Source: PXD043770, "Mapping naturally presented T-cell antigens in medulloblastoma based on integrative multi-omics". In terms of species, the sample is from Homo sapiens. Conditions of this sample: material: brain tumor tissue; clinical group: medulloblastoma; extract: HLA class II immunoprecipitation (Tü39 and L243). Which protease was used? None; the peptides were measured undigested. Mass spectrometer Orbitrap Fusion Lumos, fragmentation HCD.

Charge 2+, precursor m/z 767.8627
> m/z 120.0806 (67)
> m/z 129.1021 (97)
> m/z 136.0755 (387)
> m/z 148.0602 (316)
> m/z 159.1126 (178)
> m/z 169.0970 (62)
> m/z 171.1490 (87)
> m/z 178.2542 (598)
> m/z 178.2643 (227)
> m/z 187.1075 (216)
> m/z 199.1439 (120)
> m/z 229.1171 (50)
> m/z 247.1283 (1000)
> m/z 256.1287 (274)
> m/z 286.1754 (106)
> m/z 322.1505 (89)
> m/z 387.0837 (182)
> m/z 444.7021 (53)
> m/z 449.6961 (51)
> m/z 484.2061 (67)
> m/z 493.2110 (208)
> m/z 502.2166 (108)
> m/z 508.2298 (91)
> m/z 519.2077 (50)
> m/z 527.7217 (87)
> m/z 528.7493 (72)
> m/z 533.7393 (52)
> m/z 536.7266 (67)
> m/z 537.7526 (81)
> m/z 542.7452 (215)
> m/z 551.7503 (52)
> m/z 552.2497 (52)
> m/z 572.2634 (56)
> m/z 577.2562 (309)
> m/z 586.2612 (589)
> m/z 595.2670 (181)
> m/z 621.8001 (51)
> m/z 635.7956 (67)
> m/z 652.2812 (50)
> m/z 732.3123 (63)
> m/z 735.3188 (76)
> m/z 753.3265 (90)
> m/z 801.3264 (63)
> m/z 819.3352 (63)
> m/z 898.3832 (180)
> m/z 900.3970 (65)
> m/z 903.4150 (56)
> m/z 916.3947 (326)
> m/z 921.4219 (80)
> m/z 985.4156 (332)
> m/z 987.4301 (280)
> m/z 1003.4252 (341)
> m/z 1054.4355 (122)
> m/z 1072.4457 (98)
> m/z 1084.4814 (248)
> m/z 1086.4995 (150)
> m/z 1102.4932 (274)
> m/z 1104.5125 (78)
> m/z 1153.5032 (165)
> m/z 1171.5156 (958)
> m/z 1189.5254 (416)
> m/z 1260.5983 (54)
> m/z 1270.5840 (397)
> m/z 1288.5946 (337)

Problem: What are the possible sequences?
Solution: SPHWGSTYSVSVVE
Match confidence: 99%

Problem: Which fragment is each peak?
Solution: 148.06 -> y1+ | 247.13 -> y2+ | 322.15 -> b3+ | 508.23 -> b4+ | 652.28 -> b6+ | 753.33 -> b7+ | 916.39 -> b8+ | 1003.43 -> b9+ | 502.22 -> b9++ | 1102.49 -> b10+ | 551.75 -> b10++ | 1189.53 -> b11+ | 595.27 -> b11++ | 1288.59 -> b12+ | 229.12 -> y2-H2O+ | 735.32 -> b7-H2O+ | 898.38 -> b8-H2O+ | 449.70 -> b8-H2O++ | 985.42 -> b9-H2O+ | 493.21 -> b9-H2O++ | 1084.48 -> b10-H2O+ | 542.75 -> b10-H2O++ | 1171.52 -> b11-H2O+ | 586.26 -> b11-H2O++ | 1270.58 -> b12-H2O+ | 635.80 -> b12-H2O++ | 1260.60 -> a12+ | 159.11 -> internal SV-CO | 169.10 -> internal SV-H2O | 171.15 -> internal VV-CO | 187.11 -> internal SV | 199.14 -> internal VV | 286.18 -> internal VSV | 136.08 -> imm. Y | 552.25 -> b10++ isotope